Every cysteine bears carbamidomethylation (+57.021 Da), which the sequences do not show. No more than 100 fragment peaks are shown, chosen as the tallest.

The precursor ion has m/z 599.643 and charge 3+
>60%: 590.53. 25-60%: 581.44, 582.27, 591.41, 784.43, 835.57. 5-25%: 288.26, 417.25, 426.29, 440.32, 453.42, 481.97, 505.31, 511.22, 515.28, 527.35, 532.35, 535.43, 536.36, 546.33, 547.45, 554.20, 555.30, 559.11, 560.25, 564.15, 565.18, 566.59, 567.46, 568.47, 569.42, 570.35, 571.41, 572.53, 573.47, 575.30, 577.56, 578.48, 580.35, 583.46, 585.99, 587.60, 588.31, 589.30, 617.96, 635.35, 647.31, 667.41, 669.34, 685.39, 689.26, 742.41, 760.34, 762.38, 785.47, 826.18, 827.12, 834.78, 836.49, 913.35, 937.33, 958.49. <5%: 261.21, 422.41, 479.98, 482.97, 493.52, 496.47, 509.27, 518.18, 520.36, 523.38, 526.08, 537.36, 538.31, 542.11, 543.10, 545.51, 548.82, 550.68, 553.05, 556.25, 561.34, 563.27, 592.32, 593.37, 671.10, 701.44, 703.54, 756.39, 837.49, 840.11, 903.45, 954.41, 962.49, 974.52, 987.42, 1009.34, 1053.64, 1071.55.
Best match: KTYAVGSQGGGGVDTSGKK, probability 99%
Precursor neutral mass: 1795.907 Da; Order taken from the database: Y3-V5, G6-Q8, G9-V13, T15-K19
Interpreted peaks: 582.27 -> b13++; 784.43 -> y17++; 835.57 -> b8; 834.78 -> y18++; 826.18 -> b18++ or y18-H2O++; 836.49 -> b8 iso1; 635.35 -> y6; 520.36 -> y5; 563.27 -> b5; 962.49 -> y11

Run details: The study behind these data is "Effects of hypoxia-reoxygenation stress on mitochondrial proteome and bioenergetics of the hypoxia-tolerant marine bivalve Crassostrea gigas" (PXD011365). Biological source: Magallana gigas. Recorded for this sample: material: gill mitochondria; extract: phosphoprotein-enriched mitochondrial proteins. The sample was digested using trypsin. MS2 resolution: low (0.5 m/z tolerance).